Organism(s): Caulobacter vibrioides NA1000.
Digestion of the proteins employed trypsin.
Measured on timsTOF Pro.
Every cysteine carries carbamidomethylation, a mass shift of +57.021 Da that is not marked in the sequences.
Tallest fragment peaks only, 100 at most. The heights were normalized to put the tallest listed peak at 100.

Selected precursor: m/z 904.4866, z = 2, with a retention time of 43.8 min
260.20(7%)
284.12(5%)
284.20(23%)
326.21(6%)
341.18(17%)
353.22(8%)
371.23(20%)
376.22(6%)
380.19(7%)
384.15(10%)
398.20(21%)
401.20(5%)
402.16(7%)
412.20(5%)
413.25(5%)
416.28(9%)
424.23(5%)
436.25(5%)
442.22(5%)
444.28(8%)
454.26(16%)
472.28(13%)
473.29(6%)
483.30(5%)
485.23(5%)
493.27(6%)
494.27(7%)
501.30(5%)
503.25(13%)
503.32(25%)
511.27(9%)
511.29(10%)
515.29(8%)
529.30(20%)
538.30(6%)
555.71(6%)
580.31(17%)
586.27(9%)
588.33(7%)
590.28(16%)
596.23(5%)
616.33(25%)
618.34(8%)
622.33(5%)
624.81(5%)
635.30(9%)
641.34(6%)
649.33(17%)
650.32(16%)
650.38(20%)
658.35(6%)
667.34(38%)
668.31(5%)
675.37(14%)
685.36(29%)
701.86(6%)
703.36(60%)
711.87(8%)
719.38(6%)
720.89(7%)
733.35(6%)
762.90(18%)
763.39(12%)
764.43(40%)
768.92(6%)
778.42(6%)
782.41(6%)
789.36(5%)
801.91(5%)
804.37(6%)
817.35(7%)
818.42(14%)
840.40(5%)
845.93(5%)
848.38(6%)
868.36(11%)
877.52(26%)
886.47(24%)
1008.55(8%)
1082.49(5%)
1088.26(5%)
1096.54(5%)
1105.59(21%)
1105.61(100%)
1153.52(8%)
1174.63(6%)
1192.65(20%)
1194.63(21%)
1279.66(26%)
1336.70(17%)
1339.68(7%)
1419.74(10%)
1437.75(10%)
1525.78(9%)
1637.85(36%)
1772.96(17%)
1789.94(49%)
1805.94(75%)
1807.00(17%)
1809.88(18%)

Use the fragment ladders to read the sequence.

From precursor m/z 904.4866 and charge 2+, the neutral mass comes to 1806.959 Da.

y-ion series, C-terminus onward, starting at 19.018 (water plus a proton):
y2 260.20: +241.18 = a gap (could be K + L/I, in either order)
y4 416.28: +156.08 = a gap (could be G + V, in either order)
y5 503.32: +87.04 = S
y6 650.38: +147.06 = F
y7 764.43: +114.05 = N
y8 877.52: +113.09 = L/I
y9 1008.55: +131.03 = M
y10 1105.61: +97.06 = P
y11 1192.65: +87.04 = S
y12 1279.66: +87.01 = S
y(n) 1437.75: +158.09 = a gap that this step does not resolve
y(n) 1637.85: +200.10 = a gap (could be L/I + S, or T + V, in either order)
Subtract the last y ion from the whole peptide (MH+): 170.12 = a gap (could be A + V, or G + L/I, in either order)

b ions: N-terminus first, starting mass one proton (1.007):
b(n) 284.20: +283.19 = a gap that this step does not resolve
b(n) 371.23: +87.03 = S
b(n) 472.28: +101.05 = T
b(n) 529.30: +57.02 = G
b(n) 616.33: +87.03 = S
b(n) 703.36: +87.03 = S

Joining the ladders at b 284.20 and y 1637.85: 113.08 = L/I

Reading, N- to C-terminus: <170.12>LSTGSSPMLNFS<156.08><241.18> (unresolved stretches are given as masses). Mass does not tell L from I, so L stands for either.

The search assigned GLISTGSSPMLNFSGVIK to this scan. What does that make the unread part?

Gap 170.12 -> GL (170.106)
Gap 156.08 -> GV (156.090)
Gap 241.18 -> IK (241.179)
Whole peptide: calculated 1806.955 Da, measured 1806.959.

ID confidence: secure
Fragment assignments: 260.20 [y2]; 416.28 [y4]; 503.32 [y5]; 650.38 [y6]; 764.43 [y7]; 877.52 [y8]; 1008.55 [y9]; 1105.61 [y10]; 1192.65 [y11]; 1279.66 [y12]; 1336.70 [y13]; 1437.75 [y14]; 719.38 [y14 2+]; 762.90 [y15 2+]; 1637.85 [y16]; 284.20 [b3]; 371.23 [b4]; 472.28 [b5]; 529.30 [b6]; 616.33 [b7]; 703.36 [b8]; 1174.63 [y11-H2O]; 1419.74 [y14-H2O]; 353.22 [b4-H2O]; 454.26 [b5-H2O]; 511.29 [b6-H2O]; 685.36 [b8-H2O]; 782.41 [b9-H2O]; 501.30 [a6]; 588.33 [a7]; 675.37 [a8]